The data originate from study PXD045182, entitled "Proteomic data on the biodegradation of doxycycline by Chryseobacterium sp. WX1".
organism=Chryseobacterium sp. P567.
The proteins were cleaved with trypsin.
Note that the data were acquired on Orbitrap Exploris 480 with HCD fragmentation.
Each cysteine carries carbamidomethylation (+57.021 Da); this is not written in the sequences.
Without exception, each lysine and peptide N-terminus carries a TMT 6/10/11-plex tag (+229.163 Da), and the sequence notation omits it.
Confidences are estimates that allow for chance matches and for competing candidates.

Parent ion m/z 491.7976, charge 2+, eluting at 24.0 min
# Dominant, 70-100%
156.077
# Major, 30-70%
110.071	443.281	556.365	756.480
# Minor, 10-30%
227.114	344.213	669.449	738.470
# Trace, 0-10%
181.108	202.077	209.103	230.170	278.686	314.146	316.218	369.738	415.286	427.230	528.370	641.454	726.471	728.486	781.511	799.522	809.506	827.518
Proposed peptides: {"NVLLSAH": "99%"}
Mass error: -0.4 ppm
Intensity explained: 97%
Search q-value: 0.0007
What each peak is: [(110.07, "immonium H"), (156.08, "y(1)"), (209.10, "y(2)-H2O"), (227.11, "y(2)"), (230.17, "intact tag"), (314.15, "y(3)"), (316.22, "a(1)"), (344.21, "b(1)"), (415.29, "a(2)"), (427.23, "y(4)"), (443.28, "b(2)"), (528.37, "a(3)"), (556.37, "b(3)"), (641.45, "a(4)"), (669.45, "b(4)"), (728.49, "a(5)"), (738.47, "b(5)-H2O"), (756.48, "b(5)"), (799.52, "a(6)"), (809.51, "b(6)-H2O"), (827.52, "b(6)")]